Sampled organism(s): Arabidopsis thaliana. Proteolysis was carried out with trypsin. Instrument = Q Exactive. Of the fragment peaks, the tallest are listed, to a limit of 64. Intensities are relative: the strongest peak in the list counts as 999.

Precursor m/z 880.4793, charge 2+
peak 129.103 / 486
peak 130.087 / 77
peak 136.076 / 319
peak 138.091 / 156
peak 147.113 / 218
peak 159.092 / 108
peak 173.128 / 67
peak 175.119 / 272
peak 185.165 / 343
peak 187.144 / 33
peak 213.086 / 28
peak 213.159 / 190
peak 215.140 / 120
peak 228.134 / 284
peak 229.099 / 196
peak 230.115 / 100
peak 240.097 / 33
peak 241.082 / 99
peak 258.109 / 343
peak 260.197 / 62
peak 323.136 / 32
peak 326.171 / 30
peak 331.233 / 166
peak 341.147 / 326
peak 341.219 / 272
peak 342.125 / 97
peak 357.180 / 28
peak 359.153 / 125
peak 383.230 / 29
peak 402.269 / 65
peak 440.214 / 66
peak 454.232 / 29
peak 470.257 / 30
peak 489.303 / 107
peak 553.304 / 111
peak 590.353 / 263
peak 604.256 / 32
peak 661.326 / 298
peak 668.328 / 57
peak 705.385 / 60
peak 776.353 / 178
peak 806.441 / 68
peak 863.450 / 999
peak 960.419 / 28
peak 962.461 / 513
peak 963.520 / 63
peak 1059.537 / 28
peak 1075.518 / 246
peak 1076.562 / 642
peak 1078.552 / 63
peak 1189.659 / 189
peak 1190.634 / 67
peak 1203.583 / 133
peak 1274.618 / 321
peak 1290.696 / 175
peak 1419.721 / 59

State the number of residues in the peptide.
Residue count: 17.

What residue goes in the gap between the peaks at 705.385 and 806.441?
A difference of 101.056 is observed; it matches threonine (T), residue mass 101.048.

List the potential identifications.
IVQETINVGTDTSAALK 99%

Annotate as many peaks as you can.
863.450 = y9 | 1076.562 = y11 | 129.103 = y1-H2O | 185.165 = a2 | 258.109 = internal-QE | 228.134 = internal-VQ | 341.219 = b3 | 590.353 = y6 | 147.113 = y1 | 213.159 = b2 | 1189.659 = y12 | 1290.696 = y13 | 331.233 = y3 | 215.140 = internal-TI | 553.304 = b5-H2O | 489.303 = y5 | 230.115 = internal-SAA | 130.087 = y1-NH3 | 806.441 = y8 | 402.269 = y4 | 260.197 = y2 | 705.385 = y7 | 1419.721 = y14 | 187.144 = internal-TI-CO | 240.097 = internal-QE-H2O | 470.257 = b4 | 357.180 = internal-VQE | 1059.537 = y11-NH3

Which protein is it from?
Novel plant SNARE 11 (NPSN11, Q944A9), residues 160 to 176 (shared; other genes: 1).

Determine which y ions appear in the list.
y1, y2, y3, y4, y5, y6, y7, y8, y9, y11, y12, y13 and y14.

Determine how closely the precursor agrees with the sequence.
Computed m/z 880.4754, giving +4.4 ppm error.

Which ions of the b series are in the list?
b2, b3 and b4.